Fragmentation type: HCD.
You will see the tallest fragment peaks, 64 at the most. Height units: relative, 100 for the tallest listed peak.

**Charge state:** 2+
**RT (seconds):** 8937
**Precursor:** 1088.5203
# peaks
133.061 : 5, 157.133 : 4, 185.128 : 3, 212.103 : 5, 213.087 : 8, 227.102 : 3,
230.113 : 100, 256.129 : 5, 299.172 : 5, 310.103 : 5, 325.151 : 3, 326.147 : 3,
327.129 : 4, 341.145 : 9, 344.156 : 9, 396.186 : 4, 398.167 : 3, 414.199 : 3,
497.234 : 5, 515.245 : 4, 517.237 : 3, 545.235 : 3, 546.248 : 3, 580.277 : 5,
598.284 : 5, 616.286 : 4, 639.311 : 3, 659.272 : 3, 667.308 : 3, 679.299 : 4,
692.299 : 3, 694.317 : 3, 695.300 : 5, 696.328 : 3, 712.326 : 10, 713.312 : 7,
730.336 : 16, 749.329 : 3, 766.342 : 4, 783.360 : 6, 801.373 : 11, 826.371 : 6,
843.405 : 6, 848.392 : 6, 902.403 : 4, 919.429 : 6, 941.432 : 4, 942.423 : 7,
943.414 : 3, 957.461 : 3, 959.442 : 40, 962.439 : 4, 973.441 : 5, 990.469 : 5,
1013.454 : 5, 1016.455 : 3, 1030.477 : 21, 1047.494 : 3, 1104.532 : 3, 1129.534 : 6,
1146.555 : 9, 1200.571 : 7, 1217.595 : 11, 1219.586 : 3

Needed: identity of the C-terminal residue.
N = asparagine.

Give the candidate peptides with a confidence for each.
AINPENGFFGVAPGTSATTNPN
Estimated probability: 0.99
Other candidates: none

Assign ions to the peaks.
230.113 -> y2 | 959.442 -> y10 | 1030.477 -> y11 | 1217.595 -> b12 | 341.145 -> int NPE | 1146.555 -> b11 | 344.156 -> y3 | 213.087 -> y2-17 | 942.423 -> y10-17 | 1200.571 -> b12-17 | 843.405 -> b8 | 826.371 -> b8-17 | 299.172 -> b3 | 133.061 -> y1 | 990.469 -> b9 | 212.103 -> y2-18 | 256.129 -> int PGT | 1013.454 -> y11-17 | 973.441 -> b9-17 | 941.432 -> y10-18 | 679.299 -> b7-17 | 515.245 -> int PGTSAT | 327.129 -> y3-17 | 157.133 -> a2 | 696.328 -> b7 | 185.128 -> b2 | 227.102 -> int PE | 692.299 -> int PENGFF | 414.199 -> int TTNP | 398.167 -> int PENG | 545.235 -> int PENGF | 546.248 -> y5 | 1047.494 -> b10 | 639.311 -> b6 | 326.147 -> y3-18

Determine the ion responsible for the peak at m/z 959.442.
m/z: 959.442 | Ion: y10 | Description: the last 10 residues (PGTSATTNPN), charge 1+